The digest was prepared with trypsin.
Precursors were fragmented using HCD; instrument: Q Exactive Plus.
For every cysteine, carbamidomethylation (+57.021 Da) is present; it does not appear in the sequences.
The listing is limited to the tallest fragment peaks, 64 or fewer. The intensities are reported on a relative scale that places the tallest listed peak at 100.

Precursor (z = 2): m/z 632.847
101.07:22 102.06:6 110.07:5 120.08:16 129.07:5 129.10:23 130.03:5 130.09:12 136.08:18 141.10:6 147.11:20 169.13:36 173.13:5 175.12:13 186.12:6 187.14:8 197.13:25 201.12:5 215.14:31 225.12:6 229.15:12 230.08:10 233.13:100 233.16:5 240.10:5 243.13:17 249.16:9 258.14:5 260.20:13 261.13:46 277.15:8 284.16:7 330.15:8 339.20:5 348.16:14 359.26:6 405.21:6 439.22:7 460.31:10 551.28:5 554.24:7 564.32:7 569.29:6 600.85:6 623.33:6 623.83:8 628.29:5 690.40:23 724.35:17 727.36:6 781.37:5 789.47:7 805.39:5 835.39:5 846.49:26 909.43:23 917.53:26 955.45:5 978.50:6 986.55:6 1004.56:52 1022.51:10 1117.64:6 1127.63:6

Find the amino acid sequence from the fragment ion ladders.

The precursor at m/z 632.847, charge 2+, has a neutral mass of 1263.679 Da.

y ions in order from the C-terminus, measured from water plus a proton (19.018):
y1 147.11: +128.09 = K
y2 260.20: +113.09 = L/I
y3 359.26: +99.06 = V
y4 460.31: +101.05 = T
y6 690.40: +230.09 = a gap that fits E + T, or M + V (order open)
y7 789.47: +99.07 = V
y8 846.49: +57.02 = G
y9 917.53: +71.04 = A
y10 1004.56: +87.03 = S
y11 1117.64: +113.08 = L/I
From the final y ion to the full peptide (MH+): 147.05 = M(+15.99)

b series, read from the N-terminus, beginning at a proton (1.007):
b2 261.13: +260.12 = a gap that fits L/I + M(+15.99), or P + Y (order open)
b3 348.16: +87.03 = S

Reading, N- to C-terminus: M(ox)LSAGV[230.09 Da]TVLK (unresolved stretches are given as masses). I and L are not distinguished.

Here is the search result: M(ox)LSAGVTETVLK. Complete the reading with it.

230.09 = TE (calculated 230.090)
Its calculated mass is 1263.674 Da, and the precursor gives 1263.679.

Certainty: 0.99
Labelled peaks: {"y(1)": 147.11, "y(2)": 260.20, "y(3)": 359.26, "y(4)": 460.31, "y(6)": 690.40, "y(7)": 789.47, "y(8)": 846.49, "y(9)": 917.53, "y(10)": 1004.56, "y(11)": 1117.64, "b(2)": 261.13, "b(3)": 348.16, "y(1)-H2O": 129.10, "y(1)-NH3": 130.09, "y(10)-H2O": 986.55, "b(2)-CH4SO": 197.13, "b(3)-CH4SO": 284.16, "b(3)-H2O": 330.15, "a(2)": 233.13, "p-CH4SO^2+": 600.85, "AG-CO internal": 101.07, "AG internal": 129.07, "LS-CO internal": 173.13, "LS internal": 201.12, "GVT internal": 258.14, "immonium E": 102.06}